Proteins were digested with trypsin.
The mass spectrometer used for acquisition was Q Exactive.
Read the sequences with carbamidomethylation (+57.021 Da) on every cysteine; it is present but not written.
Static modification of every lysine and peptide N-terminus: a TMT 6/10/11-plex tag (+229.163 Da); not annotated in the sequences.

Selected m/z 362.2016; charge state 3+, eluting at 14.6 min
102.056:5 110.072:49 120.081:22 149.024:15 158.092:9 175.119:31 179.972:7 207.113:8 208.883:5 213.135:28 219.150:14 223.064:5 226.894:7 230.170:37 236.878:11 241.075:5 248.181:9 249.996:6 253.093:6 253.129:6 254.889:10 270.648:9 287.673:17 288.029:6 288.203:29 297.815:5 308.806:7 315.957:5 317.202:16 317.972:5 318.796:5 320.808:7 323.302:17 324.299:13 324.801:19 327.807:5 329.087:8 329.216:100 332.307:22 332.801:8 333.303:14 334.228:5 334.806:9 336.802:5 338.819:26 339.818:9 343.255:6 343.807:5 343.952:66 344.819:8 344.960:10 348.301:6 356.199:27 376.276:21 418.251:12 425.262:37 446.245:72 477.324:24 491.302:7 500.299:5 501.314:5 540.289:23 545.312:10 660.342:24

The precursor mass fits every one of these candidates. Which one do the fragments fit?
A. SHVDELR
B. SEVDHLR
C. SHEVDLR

B, i.e. SEVDHLR.

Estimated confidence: 99%
What each peak is:
102.056: imm. E
110.072: imm. H
158.092: y1-NH3
175.119: y1
213.135: y3^2+
230.170: intact tag
270.648: y4^2+
288.203: y2
317.202: b1
356.199: parent-H2O^3+
418.251: a2
425.262: y3
446.245: b2
540.289: y4
545.312: b3
660.342: b4